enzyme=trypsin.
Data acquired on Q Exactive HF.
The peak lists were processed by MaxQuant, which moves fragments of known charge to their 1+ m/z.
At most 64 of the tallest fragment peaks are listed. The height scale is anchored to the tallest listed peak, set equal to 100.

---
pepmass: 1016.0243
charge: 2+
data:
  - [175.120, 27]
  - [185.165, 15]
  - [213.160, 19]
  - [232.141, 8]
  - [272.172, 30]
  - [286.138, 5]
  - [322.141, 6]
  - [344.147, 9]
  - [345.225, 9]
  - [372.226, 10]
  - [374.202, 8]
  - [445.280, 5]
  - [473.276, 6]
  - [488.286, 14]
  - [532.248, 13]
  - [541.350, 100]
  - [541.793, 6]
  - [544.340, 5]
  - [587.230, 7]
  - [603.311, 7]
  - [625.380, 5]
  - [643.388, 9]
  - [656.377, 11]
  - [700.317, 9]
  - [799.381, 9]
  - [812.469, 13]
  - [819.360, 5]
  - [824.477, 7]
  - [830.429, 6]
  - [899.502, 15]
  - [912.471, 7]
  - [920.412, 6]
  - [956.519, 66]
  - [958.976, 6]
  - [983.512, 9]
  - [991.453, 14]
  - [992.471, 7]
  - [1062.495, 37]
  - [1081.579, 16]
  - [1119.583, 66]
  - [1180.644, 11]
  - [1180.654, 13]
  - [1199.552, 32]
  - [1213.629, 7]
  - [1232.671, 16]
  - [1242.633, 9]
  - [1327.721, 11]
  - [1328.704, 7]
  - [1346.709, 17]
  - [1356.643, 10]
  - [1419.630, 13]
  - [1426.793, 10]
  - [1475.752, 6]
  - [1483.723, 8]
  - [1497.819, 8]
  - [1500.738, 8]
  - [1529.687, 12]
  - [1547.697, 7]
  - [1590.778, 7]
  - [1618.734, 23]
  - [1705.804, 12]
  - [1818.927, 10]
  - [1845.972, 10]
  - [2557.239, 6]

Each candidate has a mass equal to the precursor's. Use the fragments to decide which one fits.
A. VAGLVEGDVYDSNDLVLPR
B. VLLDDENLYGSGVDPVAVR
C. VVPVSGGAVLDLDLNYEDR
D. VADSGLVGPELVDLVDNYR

The answer is B, VLLDDENLYGSGVDPVAVR.

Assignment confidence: 0.99
Matched peaks: y5 541.350 | y11 1119.583 | y10 956.519 | y1 175.120 | b2 213.160 | y13 1346.709 | y12 1232.671 | y9 899.502 | a2 185.165 | y8 812.469 | y16 1705.804 | y6 656.377 | y3 345.225 | internal-LDD 344.147 | b7 799.381 | b8 912.471 | y13-H2O 1328.704 | y15 1590.778 | y14 1475.752